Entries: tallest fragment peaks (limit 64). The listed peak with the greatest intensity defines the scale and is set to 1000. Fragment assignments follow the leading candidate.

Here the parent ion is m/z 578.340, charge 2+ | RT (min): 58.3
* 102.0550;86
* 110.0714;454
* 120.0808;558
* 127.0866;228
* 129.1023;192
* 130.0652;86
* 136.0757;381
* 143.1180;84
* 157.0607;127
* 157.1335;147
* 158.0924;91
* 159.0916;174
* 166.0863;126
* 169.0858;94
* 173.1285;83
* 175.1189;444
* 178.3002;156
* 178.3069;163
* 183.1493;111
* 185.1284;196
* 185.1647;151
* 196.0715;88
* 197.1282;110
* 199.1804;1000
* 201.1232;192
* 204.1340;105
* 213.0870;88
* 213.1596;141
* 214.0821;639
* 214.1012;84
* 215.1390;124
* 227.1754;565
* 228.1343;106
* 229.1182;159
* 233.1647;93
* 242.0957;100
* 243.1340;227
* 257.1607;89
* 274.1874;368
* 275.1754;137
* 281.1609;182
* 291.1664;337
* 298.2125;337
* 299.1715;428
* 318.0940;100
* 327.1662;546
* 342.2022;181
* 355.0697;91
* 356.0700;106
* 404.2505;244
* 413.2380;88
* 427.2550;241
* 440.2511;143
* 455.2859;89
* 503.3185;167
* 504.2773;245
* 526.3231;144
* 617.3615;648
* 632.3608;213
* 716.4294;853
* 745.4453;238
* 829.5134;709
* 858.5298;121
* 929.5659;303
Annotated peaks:
175.12 → y1
274.19 → y2
504.28 → y4
617.36 → y5
716.43 → y6
829.51 → y7
157.06 → b1
214.08 → b2
327.17 → b3
440.25 → b4
158.09 → y1-NH3
257.16 → y2-NH3
196.07 → b2-H2O
299.17 → a3
102.06 → imm E
Shortlist:
* [Formyl]-QGLLVITEVR (prob. 90%)
Mods: formylation on the N-terminus | Chemical formula: C51H90N14O16 | Calculated mass: 1154.6659 Da | Explained intensity: 36% | Bonds covered: 8 of 9 | Protein match: Basement membrane-specific heparan sulfate proteoglycan core protein (O3P69_003490, A0AAW0UMJ9) | Species: Scylla paramamosain | Neutral mass: 1154.665 Da | Order taken from the database: T7-E8

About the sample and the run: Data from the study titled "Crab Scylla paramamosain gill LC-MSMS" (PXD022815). The origin of the sample is Scylla paramamosain. The peptides come from proteins digested with trypsin. Mass spectrometer Orbitrap Fusion Lumos, fragmentation HCD.